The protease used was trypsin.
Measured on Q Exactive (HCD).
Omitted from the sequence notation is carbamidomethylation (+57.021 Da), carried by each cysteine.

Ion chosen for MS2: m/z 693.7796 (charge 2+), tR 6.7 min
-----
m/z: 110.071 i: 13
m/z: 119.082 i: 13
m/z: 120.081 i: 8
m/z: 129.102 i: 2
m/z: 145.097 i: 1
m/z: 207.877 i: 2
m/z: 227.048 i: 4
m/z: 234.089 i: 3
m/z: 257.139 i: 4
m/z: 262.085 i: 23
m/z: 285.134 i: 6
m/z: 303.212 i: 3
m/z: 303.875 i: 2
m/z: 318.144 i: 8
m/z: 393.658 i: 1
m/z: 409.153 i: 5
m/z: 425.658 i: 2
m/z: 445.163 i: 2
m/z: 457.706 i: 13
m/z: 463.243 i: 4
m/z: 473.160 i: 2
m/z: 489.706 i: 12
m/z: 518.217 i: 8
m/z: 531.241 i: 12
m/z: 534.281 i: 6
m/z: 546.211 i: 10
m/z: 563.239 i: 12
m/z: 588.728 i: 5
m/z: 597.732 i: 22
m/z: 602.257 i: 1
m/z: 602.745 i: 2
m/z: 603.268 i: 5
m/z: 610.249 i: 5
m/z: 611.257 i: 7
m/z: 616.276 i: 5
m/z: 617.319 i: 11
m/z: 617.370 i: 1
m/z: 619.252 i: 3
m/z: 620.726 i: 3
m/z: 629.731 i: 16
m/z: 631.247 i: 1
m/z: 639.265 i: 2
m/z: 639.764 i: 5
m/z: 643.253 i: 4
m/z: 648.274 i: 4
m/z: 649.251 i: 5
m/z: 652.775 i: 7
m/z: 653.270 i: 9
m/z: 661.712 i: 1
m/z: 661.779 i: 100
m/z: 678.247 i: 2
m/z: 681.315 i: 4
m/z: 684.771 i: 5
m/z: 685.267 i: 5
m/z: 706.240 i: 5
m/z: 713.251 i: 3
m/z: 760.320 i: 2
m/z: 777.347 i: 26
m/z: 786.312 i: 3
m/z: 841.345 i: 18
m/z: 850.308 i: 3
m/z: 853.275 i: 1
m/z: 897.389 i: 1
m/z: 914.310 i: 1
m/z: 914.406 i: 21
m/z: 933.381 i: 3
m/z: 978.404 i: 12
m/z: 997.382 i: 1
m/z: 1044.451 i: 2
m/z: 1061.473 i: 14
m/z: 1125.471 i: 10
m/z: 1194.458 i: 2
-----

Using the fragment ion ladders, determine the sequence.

The 2+ precursor at m/z 693.7796 corresponds to a neutral mass of 1385.545 Da.

We read the y series from the C-terminus, starting from water plus a proton (19.018):
y2 303.212: +284.194 = a gap (could be K + R, in either order)
y3 463.243: +160.031 = C(+57.02)
y4 534.281: +71.038 = A
y5 681.315: +147.034 = M(+15.99)
y6 841.345: +160.030 = C(+57.02)
y7 978.404: +137.059 = H
y8 1125.471: +147.067 = F
From the final y ion to the whole peptide (MH+): 261.08 = a gap (could be C(+57.02) + T, or M(+15.99) + N, in either order)

b ladder, read from the N-terminal end, beginning with a proton (1.007):
b2 262.085: +261.078 = a gap (could be C(+57.02) + T, or M(+15.99) + N, in either order)
b3 409.153: +147.068 = F
b4 546.211: +137.058 = H
b5 706.240: +160.029 = C(+57.02)
b6 853.275: +147.035 = M(+15.99)

Partial sequence: <gap 261.078>FHCM[Oxidation]AC<gap 284.194>.

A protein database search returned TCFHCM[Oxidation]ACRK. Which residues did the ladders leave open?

261.078: TC[Carbamidomethyl], 261.078 by calculation
284.194: RK, 284.196 by calculation
Peptide mass: 1385.546 Da (calculated).

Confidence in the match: 99%
Marked peaks: {"H immonium": 110.07, "F immonium": 120.08, "y1-18": 129.10, "a2": 234.09, "b2": 262.09, "y2": 303.21, "b3": 409.15, "int(CFH)": 445.16, "y7-64(2+)": 457.71, "y3": 463.24, "y7(2+)": 489.71, "a4": 518.22, "y8-64(2+)": 531.24, "y4": 534.28, "b4": 546.21, "y8(2+)": 563.24, "y9-64(2+)": 611.26, "y5-64": 617.32, "b9(2+)": 620.73, "y9(2+)": 643.25, "prec-64(2+)": 661.78, "a5": 678.25, "y5": 681.32, "prec-18(2+)": 684.77, "prec-17(2+)": 685.27, "b5": 706.24, "y6-64": 777.35, "y6": 841.35, "b6": 853.28, "y7-64": 914.41, "y7": 978.40, "y8-64": 1061.47, "y8": 1125.47}